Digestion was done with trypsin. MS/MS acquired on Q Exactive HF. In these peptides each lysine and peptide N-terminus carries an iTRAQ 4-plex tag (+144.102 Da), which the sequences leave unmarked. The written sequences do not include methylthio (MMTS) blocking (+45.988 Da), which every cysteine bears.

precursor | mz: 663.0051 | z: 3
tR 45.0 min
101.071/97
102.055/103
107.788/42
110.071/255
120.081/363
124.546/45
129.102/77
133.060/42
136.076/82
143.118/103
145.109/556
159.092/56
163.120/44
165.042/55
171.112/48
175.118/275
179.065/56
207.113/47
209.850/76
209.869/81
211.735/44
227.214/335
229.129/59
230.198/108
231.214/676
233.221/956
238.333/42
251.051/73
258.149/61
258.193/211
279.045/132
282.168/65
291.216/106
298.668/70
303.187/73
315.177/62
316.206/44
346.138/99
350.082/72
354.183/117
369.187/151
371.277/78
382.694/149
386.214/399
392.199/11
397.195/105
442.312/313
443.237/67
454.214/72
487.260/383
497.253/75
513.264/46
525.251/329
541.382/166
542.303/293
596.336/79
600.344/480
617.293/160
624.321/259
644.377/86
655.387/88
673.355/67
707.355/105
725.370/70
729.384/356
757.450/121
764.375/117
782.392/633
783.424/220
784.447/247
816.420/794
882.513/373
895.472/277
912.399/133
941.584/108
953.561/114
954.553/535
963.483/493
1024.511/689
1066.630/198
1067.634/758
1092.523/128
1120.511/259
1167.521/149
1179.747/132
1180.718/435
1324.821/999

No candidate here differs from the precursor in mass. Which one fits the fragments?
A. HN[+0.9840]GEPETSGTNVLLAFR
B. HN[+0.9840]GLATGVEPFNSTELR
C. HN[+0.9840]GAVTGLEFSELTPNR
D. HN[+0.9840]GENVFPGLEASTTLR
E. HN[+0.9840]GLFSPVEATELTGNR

C, which is HN[+0.9840]GAVTGLEFSELTPNR. Totals of matched b and y ions: 4 for A, 8 for B, 17 for C, 4 for D and 4 for E.

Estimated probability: 0.99
Annotated peaks:
| m/z | ion |
|---|---|
| 102.055 | Imm-E |
| 110.071 | Imm-H |
| 120.081 | Imm-F |
| 145.109 | tag ion |
| 175.118 | y1 |
| 282.168 | b1 |
| 354.183 | b6-H2O++ |
| 369.187 | y3-NH3 |
| 382.694 | b7-H2O++ |
| 386.214 | y3 |
| 397.195 | b2 |
| 454.214 | b3 |
| 487.260 | y4 |
| 497.253 | a4 |
| 525.251 | b4 |
| 600.344 | y5 |
| 624.321 | b5 |
| 707.355 | b6-H2O |
| 725.370 | b6 |
| 729.384 | y6 |
| 764.375 | b7-H2O |
| 782.392 | b7 |
| 816.420 | y7 |
| 895.472 | b8 |
| 963.483 | y8 |
| 1024.511 | b9 |
| 1092.523 | y9 |